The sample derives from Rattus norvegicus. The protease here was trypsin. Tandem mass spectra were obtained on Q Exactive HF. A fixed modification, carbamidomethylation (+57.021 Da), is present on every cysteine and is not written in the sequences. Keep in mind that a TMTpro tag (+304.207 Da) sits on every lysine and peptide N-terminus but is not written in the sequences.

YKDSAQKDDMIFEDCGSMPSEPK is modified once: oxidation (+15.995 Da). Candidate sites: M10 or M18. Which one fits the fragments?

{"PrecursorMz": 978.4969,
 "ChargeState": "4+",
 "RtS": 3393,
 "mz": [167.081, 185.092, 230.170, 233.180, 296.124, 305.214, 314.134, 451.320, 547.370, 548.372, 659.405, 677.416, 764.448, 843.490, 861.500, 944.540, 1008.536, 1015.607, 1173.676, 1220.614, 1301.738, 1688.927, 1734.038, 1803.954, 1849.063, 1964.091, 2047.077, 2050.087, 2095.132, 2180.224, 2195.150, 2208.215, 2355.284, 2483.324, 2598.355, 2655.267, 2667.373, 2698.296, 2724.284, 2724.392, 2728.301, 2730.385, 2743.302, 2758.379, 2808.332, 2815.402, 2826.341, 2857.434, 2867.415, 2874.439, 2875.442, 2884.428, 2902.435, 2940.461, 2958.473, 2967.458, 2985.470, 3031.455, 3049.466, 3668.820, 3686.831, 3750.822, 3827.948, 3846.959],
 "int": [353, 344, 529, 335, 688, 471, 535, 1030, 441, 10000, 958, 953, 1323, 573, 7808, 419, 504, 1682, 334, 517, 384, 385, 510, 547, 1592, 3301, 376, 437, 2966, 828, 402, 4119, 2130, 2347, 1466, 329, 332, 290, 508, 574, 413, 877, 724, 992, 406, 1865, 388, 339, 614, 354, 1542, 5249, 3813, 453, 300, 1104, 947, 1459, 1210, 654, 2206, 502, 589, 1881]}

M18 carries the modification: YKDSAQKDDMIFEDCGSM[Oxidation]PSEPK. The assignment to M18 agrees with b10 at 2095.132, b11 at 2208.215 and b12 at 2355.284, while the assignment to M10 does not.

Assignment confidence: secure, 99%
Peak assignments:
- y1, 451.320
- y2, 548.372
- y3, 677.416
- y4, 764.448
- y5, 861.500
- y6, 1008.536
- b3, 1015.607
- b5, 1173.676
- b6, 1301.738
- b7, 1734.038
- b8, 1849.063
- b9, 1964.091
- b10, 2095.132
- b11, 2208.215
- b12, 2355.284
- y3-H2O, 659.405
- y5-H2O, 843.490
- y6-CH4SO, 944.540
- a11, 2180.224
- internal PS-H2O, 167.081
- internal PS, 185.092
- internal PSE-H2O, 296.124
- internal PSE, 314.134
- intact tag, 305.214